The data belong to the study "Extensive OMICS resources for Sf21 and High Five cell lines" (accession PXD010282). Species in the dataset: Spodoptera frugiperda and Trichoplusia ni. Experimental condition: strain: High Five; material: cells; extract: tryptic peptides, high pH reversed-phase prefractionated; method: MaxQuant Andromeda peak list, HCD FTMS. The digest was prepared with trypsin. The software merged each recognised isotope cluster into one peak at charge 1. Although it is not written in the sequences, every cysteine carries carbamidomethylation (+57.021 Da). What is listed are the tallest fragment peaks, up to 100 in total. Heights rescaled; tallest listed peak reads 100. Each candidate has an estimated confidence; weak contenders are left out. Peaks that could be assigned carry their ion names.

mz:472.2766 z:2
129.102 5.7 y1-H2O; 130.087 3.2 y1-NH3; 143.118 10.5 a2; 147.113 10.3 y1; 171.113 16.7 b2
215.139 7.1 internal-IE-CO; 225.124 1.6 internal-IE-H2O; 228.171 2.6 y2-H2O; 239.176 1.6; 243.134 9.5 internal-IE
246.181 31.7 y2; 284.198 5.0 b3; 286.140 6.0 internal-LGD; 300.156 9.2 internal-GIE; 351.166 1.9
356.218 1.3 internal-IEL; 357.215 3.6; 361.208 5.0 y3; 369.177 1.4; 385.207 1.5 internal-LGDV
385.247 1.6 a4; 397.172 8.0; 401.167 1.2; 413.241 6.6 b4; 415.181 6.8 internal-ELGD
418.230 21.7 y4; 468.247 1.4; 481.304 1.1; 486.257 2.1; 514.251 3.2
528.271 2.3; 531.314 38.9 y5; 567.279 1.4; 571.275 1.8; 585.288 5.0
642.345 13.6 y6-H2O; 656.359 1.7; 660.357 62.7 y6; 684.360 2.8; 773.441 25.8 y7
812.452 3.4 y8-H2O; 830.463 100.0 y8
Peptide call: LGIELGDVK (99%)
Chemical formula: C42H74N10O14
Mass error: +0.1 ppm
Cleavages seen: 8 of 8
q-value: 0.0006
Source protein: 5'-3' exoribonuclease 1 (LOC113502334, A0A7E5WHN5)
Position in protein: 785-793
Taxon: Trichoplusia ni
Observed mass: 942.539 Da